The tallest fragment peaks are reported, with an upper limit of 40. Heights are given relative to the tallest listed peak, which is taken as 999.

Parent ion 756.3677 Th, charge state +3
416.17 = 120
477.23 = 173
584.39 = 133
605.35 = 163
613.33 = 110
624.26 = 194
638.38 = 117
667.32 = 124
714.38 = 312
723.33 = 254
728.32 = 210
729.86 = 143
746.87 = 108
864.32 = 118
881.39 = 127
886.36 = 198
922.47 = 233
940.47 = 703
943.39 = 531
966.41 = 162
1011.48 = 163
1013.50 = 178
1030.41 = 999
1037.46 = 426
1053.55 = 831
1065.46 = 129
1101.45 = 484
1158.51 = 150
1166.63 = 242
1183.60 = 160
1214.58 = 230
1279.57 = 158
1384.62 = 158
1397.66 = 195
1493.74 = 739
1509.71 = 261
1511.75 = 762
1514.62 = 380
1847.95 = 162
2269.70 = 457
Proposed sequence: GQTEGKIPELLASGM(+31.99)VDNM(+15.99)TK, uncertain, 40%
Measured neutral mass: 2266.081 Da
Ions assigned:
714.38: b7
723.33: y6
886.36: y7
940.47: b9
966.41: y9-CH4SO
1030.41: y9
1053.55: b10
1101.45: y10
1166.63: b11

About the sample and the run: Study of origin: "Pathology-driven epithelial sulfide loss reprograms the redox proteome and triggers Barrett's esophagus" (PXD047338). Taxonomy: Homo sapiens. Experimental condition: material: esophageal biopsy. Protease: trypsin. Instrument: timsTOF Pro 2.